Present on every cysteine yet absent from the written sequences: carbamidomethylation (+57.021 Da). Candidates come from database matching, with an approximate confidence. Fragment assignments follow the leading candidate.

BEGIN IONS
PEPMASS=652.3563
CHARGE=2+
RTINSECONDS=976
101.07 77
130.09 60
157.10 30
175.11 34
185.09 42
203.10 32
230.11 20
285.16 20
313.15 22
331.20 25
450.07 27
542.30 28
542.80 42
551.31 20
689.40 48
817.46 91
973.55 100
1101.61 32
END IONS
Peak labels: 331.20 y3 +PSK; 689.40 y6 +TTR; 817.46 y7 +Q; 973.55 y9 +GV; 1101.61 y10 +Q; 551.31 y10 2+; 203.10 b2 +TT; 130.09 y1-NH3; 542.30 y10-H2O 2+; 542.80 y10-NH3 2+; 185.09 b2-H2O; 313.15 b3-H2O; 175.11 a2; 157.10 int(GV); 230.11 int(TQ); 285.16 int(QGV); 101.07 imm(Q)
ID: TTQGVQTTRPSK - 90%
Molecular formula: C53H94N18O20
Residues the ladder does not order: G4-V5, T7-R9, P10-K12

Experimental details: Source organism: Equus caballus. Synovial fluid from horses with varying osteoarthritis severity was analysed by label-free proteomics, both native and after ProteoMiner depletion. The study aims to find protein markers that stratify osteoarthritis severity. Sample details: material: synovial fluid; extract: ProteoMiner depleted. Peptides were generated by digestion with trypsin. The instrument was Q Exactive.